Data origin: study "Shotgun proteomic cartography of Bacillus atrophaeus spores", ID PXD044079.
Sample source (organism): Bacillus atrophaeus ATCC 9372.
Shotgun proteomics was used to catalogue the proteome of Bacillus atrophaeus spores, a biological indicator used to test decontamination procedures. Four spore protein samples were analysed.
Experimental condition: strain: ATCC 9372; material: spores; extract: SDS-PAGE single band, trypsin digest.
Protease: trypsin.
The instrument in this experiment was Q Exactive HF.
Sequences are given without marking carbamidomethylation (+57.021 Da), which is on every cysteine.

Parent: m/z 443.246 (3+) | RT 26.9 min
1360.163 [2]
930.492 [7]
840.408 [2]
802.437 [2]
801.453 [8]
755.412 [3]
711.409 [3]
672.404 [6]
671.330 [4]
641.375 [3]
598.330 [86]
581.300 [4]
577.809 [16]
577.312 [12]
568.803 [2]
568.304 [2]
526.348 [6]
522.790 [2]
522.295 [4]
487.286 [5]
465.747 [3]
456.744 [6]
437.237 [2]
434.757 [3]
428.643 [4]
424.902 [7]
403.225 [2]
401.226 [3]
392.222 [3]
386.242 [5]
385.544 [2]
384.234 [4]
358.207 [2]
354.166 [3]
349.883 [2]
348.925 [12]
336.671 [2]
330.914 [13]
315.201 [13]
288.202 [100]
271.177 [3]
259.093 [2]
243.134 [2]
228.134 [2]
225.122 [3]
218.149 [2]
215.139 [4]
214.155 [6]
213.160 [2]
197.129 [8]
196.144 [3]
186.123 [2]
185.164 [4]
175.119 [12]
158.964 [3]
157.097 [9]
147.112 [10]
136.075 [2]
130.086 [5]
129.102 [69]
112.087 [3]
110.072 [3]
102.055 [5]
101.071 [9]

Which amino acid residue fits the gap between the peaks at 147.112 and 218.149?
The two peaks differ by 71.037; this matches alanine (A), residue mass 71.037.

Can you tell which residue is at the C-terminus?
K = lysine.

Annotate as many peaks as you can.
147.112 y1 +K, 218.149 y2 +A, 315.201 y3 +P, 386.242 y4 +A, 487.286 y5 +T, 672.404 y7 +GK, 801.453 y8 +E, 401.226 y8^2+, 930.492 y9 +E, 465.747 y9^2+, 522.295 y10^2+ +L, 157.097 b2 +GV, 130.086 y1-NH3, 392.222 y8-H2O^2+, 456.744 y9-H2O^2+, 577.312 y11-H2O^2+, 577.809 y11-NH3^2+, 129.102 a2, 437.237 p-H2O^3+, 358.207 internal GKTA, 101.071 Q immonium, 102.055 E immonium

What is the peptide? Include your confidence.
GVQLEEGKTAPAK (secure, 99%)

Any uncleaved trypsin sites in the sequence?
Cleavage did not occur after K8; the total is 1.

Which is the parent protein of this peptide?
Pseudouridine synthase (BATR1942_09460, A0ABN3ZA07), residues 151 to 163.

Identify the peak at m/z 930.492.
Peak m/z 930.492 -> y9: the last 9 residues (EEGKTAPAK), charge 1+.

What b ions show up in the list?
b2.